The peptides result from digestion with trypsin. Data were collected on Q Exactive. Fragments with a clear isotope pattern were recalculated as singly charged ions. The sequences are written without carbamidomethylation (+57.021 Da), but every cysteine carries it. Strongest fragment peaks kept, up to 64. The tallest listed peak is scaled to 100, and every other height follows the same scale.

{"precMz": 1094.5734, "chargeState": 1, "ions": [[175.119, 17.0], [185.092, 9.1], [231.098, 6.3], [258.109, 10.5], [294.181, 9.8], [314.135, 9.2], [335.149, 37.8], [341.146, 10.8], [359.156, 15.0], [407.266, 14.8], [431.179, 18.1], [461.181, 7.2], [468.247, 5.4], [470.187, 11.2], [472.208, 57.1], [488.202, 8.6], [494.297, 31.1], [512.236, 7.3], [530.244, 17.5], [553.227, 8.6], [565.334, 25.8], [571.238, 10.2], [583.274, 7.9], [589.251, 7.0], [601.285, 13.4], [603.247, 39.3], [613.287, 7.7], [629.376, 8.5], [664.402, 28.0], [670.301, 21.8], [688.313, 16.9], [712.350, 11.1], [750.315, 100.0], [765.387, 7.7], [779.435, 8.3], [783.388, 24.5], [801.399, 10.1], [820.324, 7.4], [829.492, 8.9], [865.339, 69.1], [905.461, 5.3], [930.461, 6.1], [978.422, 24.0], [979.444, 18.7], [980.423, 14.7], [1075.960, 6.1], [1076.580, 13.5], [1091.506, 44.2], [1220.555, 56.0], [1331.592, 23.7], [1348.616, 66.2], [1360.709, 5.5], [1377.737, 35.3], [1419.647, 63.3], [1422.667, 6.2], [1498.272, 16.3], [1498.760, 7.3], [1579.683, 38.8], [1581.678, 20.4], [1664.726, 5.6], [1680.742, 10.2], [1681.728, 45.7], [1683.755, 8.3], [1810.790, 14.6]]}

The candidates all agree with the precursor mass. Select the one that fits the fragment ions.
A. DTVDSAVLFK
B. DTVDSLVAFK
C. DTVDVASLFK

Best fit: C

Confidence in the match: firm
Peak identities: 294.18 = y2, 407.27 = y3, 431.18 = b4, 494.30 = y4, 512.24 = b5-18, 530.24 = b5, 565.33 = y5, 583.27 = b6-18, 601.29 = b6, 664.40 = y6, 670.30 = b7-18, 688.31 = b7, 779.44 = y7, 783.39 = b8-18, 801.40 = b8, 930.46 = b9-18, 1076.58 = parent-18